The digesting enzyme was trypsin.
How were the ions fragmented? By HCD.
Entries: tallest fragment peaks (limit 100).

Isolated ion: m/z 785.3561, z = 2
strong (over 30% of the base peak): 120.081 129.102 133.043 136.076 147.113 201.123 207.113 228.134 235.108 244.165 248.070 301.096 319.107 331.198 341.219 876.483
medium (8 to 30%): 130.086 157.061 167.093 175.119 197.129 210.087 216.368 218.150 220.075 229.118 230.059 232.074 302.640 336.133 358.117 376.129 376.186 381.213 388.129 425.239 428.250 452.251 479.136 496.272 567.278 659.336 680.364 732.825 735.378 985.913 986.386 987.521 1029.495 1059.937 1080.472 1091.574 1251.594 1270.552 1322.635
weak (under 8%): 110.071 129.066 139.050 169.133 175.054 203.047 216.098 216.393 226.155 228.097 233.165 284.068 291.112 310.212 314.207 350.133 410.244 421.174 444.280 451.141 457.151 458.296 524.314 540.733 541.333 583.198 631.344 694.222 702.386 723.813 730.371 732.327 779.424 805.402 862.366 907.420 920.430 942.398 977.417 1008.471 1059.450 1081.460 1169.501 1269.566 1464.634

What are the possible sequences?
C[+57.0215]SAC[+57.0215]SQPVIDAYAK [0.99]

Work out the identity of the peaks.
y8 876.483, imm(Y) 136.076, internal AY-CO 207.113, b3 319.107, b3-H2O 301.096, b2 248.070, y1-H2O 129.102, a1 133.043, internal AY 235.108, y1 147.113, y2-NH3 201.123, y5 567.278, a2 220.075, y10 1091.574, y4 452.251, y2 218.150, internal ID 229.118, b2-H2O 230.059, internal PVID 425.239, y6 680.364, y3 381.213, y1-NH3 130.086, b4 479.136, internal AC[+57.0215] 232.074, y9-NH3 987.521, internal PV 197.129, y11 1251.594, internal C[+57.0215]SQ-H2O 358.117, internal C[+57.0215]SQ 376.129, internal PVIDAY 659.336, y12 1322.635, internal PVI 310.212, internal DAY 350.133, internal PV-CO 169.133, a4 451.141, b6 694.222, a3 291.112, internal DAYA 421.174, internal SQ 216.098, y7 779.424

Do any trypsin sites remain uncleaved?
The peptide contains none.